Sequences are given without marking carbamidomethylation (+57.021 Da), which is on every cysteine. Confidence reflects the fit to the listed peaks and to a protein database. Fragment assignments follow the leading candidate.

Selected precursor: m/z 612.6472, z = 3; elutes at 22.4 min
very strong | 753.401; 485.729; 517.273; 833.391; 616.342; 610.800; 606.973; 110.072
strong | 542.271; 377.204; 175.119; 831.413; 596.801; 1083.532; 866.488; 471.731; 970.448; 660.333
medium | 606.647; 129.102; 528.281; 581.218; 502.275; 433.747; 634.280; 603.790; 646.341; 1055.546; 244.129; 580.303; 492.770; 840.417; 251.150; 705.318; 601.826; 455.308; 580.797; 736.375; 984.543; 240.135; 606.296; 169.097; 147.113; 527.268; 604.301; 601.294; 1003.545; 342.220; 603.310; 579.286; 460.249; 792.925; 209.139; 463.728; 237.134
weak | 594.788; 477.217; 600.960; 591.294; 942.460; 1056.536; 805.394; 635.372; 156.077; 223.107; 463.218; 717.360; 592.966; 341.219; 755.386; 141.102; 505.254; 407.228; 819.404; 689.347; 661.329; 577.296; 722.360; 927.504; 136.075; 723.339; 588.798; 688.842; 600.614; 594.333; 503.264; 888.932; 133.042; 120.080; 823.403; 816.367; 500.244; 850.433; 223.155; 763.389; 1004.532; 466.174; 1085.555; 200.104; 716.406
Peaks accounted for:
H immonium	110.07
Y immonium	136.08
y1	175.12
int. AQ	200.10
int. HV-CO	209.14
int. HL-CO	223.16
int. HV	237.13
int. HL	251.15
y7++	377.20
y8++	433.75
y4	460.25
b8-NH3++	477.22
b8++	485.73
y5-NH3	500.24
y9++	502.28
b4	505.25
y5	517.27
b9++	542.27
y11++	601.83
prec-H2O+++	606.65
prec-NH3+++	606.97
b10++	610.80
y6	616.34
b11++	660.33
b12++	688.84
b12++ M+1	689.35
b13++	717.36
y7-NH3	736.38
y7	753.40
a7	805.39
b7-NH3	816.37
b15++	831.41
b7	833.39
y15++	840.42
y8	866.49
a8	942.46
b8	970.45
y9	1003.55
a9	1055.55
b9	1083.53
Putative peptide: RGYQEAQHLHVGGLDR
Certainty: 99%
Alternative assignments: -
Molecular formula: C78H122N28O24
Calculated monoisotopic mass: 1834.9187 Da
Precursor error: +0.6 ppm
Cleavages seen: 11 of 15

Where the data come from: The sample: run type: standard. Which fragmentation method? HCD. Source: synthetic peptides.